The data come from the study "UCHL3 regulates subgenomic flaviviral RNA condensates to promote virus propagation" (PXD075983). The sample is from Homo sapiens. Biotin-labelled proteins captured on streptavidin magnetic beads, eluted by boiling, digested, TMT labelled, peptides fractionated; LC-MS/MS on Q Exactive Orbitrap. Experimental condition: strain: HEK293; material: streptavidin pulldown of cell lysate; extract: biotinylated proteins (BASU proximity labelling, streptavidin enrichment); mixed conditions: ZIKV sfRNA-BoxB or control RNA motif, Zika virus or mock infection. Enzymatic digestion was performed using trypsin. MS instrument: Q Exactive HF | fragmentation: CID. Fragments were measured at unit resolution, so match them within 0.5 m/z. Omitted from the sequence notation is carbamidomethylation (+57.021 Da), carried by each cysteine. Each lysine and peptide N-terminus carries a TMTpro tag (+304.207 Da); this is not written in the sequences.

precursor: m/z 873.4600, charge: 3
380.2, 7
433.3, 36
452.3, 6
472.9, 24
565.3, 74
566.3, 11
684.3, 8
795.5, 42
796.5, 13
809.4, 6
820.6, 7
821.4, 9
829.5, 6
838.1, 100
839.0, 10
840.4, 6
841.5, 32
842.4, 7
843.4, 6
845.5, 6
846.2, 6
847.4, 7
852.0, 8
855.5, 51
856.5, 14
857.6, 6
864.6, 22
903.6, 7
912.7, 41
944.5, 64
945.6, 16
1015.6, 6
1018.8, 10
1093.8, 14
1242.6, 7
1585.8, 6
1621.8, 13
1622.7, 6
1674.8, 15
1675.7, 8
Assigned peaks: y5 = 565.3, y8 +GPQ = 847.4, y9 +P = 944.5, y9 2+ = 472.9, y10 +A = 1015.6, y18 2+ = 912.7, y22 2+ = 1093.8, b1 +Q = 433.3, b5 = 795.5, b14 = 1674.8, b14 2+ = 838.1, y18-H2O 2+ = 903.6, b13-H2O = 1585.8, b18-H2O 2+ = 1018.8, y5 isotope = 566.3, b5 isotope = 796.5, y9 isotope = 945.6, b14 isotope = 1675.7
Suggested sequence: QPPPAPPEQADGNAPGPQPPPVR, 90%
Elemental formula: C110[13C]7H181N31[15N]2O35
Bonds covered: 6 of 22
Source protein: Forkhead box protein C1 (FOXC1, Q12948)
Organism: Homo sapiens
Neutral mass: 2617.358 Da
Residues the ladder does not order: P2-A5, P6-N13, G16-Q18, P19-R23